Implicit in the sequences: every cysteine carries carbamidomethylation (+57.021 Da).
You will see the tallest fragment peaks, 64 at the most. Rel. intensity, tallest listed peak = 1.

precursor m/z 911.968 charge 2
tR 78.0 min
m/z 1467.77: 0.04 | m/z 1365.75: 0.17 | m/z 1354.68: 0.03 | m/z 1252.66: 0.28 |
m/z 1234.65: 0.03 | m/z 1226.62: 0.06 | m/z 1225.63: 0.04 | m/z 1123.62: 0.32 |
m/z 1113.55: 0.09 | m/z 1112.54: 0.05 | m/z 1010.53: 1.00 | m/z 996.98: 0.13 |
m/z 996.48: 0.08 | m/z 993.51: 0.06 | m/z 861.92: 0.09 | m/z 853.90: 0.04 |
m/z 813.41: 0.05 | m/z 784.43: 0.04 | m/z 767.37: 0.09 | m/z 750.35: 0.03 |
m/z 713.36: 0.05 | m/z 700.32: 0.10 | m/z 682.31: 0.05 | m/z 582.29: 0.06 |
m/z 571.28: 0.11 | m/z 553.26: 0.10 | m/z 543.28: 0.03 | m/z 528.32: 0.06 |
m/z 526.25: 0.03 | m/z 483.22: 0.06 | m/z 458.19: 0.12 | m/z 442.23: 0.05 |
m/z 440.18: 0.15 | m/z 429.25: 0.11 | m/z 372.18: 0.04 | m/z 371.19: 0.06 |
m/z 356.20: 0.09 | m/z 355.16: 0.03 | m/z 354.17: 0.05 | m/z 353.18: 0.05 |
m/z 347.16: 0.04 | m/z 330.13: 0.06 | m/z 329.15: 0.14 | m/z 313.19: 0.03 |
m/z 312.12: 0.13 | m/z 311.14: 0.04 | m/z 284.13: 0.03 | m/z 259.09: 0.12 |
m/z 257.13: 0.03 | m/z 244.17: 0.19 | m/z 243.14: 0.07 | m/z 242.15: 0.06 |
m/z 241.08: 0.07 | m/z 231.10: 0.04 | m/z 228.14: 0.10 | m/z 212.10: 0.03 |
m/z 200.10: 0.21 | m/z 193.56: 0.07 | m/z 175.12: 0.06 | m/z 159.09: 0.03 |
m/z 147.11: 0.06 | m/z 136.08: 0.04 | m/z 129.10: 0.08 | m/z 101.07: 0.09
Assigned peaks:
m/z 147.11: y1 +K
m/z 244.17: y2 +P
m/z 429.25: y4 +GQ
m/z 528.32: y5 +V
m/z 784.43: y7 +QQ
m/z 1010.53: y9 +PE
m/z 1123.62: y10 +L
m/z 1252.66: y11 +E
m/z 1365.75: y12 +L
m/z 259.09: b2 +Q(deam)E
m/z 330.13: b3 +A
m/z 458.19: b4 +Q
m/z 571.28: b5 +L
m/z 700.32: b6 +E
m/z 813.41: b7 +L
m/z 129.10: y1-H2O
m/z 993.51: y9-NH3
m/z 1234.65: y11-H2O
m/z 241.08: b2-H2O
m/z 312.12: b3-H2O
m/z 440.18: b4-H2O
m/z 553.26: b5-H2O
m/z 682.31: b6-H2O
m/z 231.10: a2
m/z 543.28: a5
m/z 200.10: AQ internal
m/z 228.14: QV internal
m/z 242.15: QL internal
m/z 243.14: LE internal
m/z 257.13: QQ internal
m/z 311.14: EAQ-H2O internal
m/z 313.19: AQL internal
m/z 329.15: EAQ internal
m/z 353.18: QLE-H2O internal
m/z 355.16: PEQ internal
m/z 356.20: QQV internal
m/z 371.19: QLE internal
m/z 442.23: EAQL internal
m/z 483.22: PEQQ internal
m/z 582.29: PEQQV internal
m/z 101.07: Q immonium
Possible peptides:
#1 Q(deam)EAQLELPEQQVGQPK: 0.99
Chemical formula: C78H127N21O29
From protein: Involucrin (IVL, P07476)
Residues: 486-501
Measured neutral mass: 1821.921 Da
Residues the ladder does not order: Q1-E2, P8-E9, G13-Q14

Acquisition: The sample was taken from Homo sapiens. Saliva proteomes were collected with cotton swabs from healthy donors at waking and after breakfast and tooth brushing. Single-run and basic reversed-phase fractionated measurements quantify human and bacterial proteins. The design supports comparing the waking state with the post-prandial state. The sample: material: saliva; clinical group: healthy. The digesting enzyme was trypsin. Fragmentation by HCD.